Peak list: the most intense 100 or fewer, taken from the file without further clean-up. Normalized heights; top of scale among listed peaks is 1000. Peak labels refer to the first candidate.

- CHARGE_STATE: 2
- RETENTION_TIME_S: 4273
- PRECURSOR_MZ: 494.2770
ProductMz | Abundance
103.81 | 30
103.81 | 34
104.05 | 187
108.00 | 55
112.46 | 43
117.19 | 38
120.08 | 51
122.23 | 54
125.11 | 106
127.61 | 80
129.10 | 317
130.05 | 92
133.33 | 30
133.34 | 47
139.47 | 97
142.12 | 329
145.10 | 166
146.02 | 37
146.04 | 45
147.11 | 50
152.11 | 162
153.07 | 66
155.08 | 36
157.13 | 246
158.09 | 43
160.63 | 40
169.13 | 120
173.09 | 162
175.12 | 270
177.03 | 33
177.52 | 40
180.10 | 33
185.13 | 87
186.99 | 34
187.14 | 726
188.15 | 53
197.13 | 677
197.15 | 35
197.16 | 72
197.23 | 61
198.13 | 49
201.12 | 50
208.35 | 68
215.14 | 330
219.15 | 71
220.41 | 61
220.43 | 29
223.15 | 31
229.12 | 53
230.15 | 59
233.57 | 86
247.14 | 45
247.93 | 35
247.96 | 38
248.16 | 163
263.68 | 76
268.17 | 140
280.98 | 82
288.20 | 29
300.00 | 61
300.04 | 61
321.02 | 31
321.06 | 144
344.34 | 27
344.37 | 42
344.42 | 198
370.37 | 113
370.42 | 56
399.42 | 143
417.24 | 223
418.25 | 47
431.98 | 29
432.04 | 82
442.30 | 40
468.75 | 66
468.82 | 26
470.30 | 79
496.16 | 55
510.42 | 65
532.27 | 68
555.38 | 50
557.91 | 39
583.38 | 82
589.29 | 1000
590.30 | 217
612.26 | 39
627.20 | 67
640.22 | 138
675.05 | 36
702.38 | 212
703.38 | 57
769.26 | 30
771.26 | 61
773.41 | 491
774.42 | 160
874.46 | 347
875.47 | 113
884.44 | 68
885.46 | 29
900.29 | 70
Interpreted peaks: TA-28 internal (145.10); TA-18 internal (155.08); AL-28 internal (157.13); y1-17 (158.09); TA internal (173.09); y1 (175.12); AL internal (185.13); a2 (187.14); a2 iso1 (188.15); b2-18 (197.13); b2 (215.14); b3-18 (268.17); y2 (288.20); y3 (417.24); y3 iso1 (418.25); y4 (532.27); y5 (589.29); y5 iso1 (590.30); y6 (702.38); y6 iso1 (703.38); y7 (773.41); y7 iso1 (774.42); y8 (874.46); y8 iso1 (875.47)
Candidates:
1. LTALGDELR	0.99
Chemical formula: C42H74N12O15; Calculated mass: 986.5397 Da; Mass error: -0.2 ppm; Share of listed intensity explained: 52%; Backbone bonds with an ion: 8 of 8; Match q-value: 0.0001; Protein match: Isoleucine--tRNA ligase (ileS, Q8XA49); Location: 852-860; Measured neutral mass: 986.539 Da; Order taken from the database: none

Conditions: Sample conditions: material: cell-free expression reaction (PURE system); time: 16 h at 37 °C; extract: tryptic digest. Digestion of the proteins employed trypsin. The measurements were made on Q Exactive.